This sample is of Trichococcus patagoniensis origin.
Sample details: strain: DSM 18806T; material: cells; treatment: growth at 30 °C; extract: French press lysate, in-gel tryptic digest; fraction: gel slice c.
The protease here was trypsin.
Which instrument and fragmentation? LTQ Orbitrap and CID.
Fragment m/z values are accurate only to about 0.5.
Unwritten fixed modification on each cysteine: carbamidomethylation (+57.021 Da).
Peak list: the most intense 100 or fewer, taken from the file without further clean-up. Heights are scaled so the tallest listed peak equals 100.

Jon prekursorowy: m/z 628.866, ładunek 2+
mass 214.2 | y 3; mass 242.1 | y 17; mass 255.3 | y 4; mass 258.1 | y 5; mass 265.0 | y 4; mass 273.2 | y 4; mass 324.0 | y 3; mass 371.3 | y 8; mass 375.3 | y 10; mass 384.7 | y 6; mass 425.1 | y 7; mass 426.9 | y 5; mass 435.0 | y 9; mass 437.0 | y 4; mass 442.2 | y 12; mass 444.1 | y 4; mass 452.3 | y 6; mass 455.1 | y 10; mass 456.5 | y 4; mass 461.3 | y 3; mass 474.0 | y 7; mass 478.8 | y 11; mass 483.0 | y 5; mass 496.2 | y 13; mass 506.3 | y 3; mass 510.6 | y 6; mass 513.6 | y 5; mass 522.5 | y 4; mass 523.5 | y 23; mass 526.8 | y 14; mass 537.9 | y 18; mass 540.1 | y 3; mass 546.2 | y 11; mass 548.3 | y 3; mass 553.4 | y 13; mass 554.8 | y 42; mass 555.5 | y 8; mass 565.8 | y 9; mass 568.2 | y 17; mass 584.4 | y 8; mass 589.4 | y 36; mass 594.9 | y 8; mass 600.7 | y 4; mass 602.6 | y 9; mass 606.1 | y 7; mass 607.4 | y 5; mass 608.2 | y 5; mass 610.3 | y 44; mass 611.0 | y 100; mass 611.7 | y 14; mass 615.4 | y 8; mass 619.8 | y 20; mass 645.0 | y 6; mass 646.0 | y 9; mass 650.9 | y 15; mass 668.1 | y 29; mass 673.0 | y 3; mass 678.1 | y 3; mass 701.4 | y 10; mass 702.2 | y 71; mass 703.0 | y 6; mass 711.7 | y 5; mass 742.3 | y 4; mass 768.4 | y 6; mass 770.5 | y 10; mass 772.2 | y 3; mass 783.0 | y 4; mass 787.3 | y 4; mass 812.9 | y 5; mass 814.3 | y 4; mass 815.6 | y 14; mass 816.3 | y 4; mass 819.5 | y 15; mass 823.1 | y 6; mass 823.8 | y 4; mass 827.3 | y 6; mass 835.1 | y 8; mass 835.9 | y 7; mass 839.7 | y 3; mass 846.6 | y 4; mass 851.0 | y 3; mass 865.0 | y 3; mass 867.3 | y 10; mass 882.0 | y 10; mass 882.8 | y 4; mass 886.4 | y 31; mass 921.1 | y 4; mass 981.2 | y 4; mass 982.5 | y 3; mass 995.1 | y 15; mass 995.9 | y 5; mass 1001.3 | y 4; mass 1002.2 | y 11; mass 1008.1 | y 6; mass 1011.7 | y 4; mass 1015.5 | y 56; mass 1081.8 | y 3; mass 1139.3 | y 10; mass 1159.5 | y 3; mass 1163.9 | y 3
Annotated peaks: 702.2 y(6), 1015.5 y(9), 589.4 y(5), 886.4 y(8), 668.1 b(6), 619.8 precursor-H2O++, 242.1 b(2), 815.6 y(7), 442.2 b(4), 375.3 y(3), 425.1 b(4)-NH3, 214.2 a(2)
Assignment: LQEAIIDVISR
Certainty: 99%
Elemental formula: C55H97N15O18 | Calculated mass: 1255.7136 Da | Matched intensity: 29% | Backbone bonds with an ion: 6 of 10 | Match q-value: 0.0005 | Precursor neutral mass: 1255.717 Da | Order taken from the database: L1-Q2, D7-V8, I9-R11